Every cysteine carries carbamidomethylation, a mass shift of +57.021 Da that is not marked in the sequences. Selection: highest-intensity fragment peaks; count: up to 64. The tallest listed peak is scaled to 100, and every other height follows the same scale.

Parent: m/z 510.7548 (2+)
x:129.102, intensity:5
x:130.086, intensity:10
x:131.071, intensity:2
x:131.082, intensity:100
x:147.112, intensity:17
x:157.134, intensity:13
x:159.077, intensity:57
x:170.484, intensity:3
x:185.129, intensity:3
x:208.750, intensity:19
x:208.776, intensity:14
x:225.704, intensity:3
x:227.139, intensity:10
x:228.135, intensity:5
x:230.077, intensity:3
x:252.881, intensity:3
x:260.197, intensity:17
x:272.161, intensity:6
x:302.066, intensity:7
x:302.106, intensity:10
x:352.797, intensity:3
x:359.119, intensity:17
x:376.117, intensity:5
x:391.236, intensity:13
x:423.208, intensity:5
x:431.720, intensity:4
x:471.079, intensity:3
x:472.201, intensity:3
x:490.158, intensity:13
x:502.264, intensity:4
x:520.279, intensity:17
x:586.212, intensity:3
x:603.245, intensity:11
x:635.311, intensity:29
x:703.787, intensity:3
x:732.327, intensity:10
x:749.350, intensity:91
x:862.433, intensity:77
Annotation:
y(1) +K 147.112
y(2) +L 260.197
y(3) +M 391.236
y(4) +E 520.279
y(5) +D 635.311
y(6) +N 749.350
y(7) +L 862.433
y(7)++ 431.720
b(2) +SA 159.077
b(3) +L 272.161
y(1)-H2O 129.102
y(1)-NH3 130.086
y(4)-H2O 502.264
y(6)-NH3 732.327
y(7)-NH3++ 423.208
a(2) 131.082
AL-CO internal 157.134
AL internal 185.129
LN internal 228.135
ND internal 230.077
NDE internal 359.119
DEM internal 376.117
LNDE internal 472.201
NDEM internal 490.158
Proposed peptide: SALNDEMLK
Probability: 99%
Modifications: none; Elemental formula: C42H73N11O16S; Monoisotopic mass: 1019.4957 Da; Precursor mass error: -0.7 ppm; Intensity explained: 85%; Bond coverage: 7 of 8; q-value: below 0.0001; Observed mass: 1019.495 Da; Order not fixed by the main ion series: S1-A2

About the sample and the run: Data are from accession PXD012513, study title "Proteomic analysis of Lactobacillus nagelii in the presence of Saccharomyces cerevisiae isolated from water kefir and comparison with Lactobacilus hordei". Cleavage enzyme: trypsin. Note that the data were acquired on Q Exactive HF with HCD fragmentation.